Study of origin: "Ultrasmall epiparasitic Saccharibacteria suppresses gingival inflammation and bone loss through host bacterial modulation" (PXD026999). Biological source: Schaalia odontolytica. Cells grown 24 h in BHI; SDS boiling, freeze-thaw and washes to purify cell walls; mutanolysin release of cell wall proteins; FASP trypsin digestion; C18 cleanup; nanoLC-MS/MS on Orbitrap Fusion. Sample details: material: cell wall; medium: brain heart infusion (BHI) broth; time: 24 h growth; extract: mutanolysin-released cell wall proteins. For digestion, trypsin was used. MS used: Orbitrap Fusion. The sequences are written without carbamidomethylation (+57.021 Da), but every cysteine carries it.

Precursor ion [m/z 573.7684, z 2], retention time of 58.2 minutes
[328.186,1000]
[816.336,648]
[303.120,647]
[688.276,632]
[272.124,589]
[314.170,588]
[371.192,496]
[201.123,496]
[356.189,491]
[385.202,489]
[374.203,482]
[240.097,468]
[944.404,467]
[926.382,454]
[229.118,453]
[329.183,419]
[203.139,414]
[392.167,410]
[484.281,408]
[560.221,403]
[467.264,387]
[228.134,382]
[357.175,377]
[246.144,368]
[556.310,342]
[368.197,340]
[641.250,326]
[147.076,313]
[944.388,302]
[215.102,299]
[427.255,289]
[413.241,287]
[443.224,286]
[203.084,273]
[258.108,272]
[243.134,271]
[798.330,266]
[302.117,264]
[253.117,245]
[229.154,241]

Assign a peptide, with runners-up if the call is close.
IDTDDQQQLA
Match probability: 99%
Alternatives: nothing close

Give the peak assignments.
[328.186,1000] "?"
[816.336,648] "b7"
[303.120,647] "?"
[688.276,632] "b6"
[272.124,589] "?"
[314.170,588] "y3-NH3"
[371.192,496] "?"
[201.123,496] "a2"
[356.189,491] "?"
[385.202,489] "?"
[374.203,482] "?"
[240.097,468] "?"
[944.404,467] "?"
[926.382,454] "b8-H2O"
[229.118,453] "b2"
[329.183,419] "?"
[203.139,414] "y2"
[392.167,410] "?"
[484.281,408] "?"
[560.221,403] "b5"
[467.264,387] "?"
[228.134,382] "?"
[357.175,377] "?"
[246.144,368] "?"
[556.310,342] "?"
[368.197,340] "?"
[641.250,326] "?"
[147.076,313] "?"
[944.388,302] "b8"
[215.102,299] "?"
[427.255,289] "?"
[413.241,287] "?"
[443.224,286] "?"
[203.084,273] "?"
[258.108,272] "?"
[243.134,271] "?"
[798.330,266] "b7-H2O"
[302.117,264] "?"
[253.117,245] "?"
[229.154,241] "?"

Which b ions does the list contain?
b2, b5, b6, b7 and b8.

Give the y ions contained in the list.
y2.

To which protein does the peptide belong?
Thioredoxin (APY09_01885, A0A0V8RYJ7), residues 55 to 64 (not unique: other genes encoding it, 1).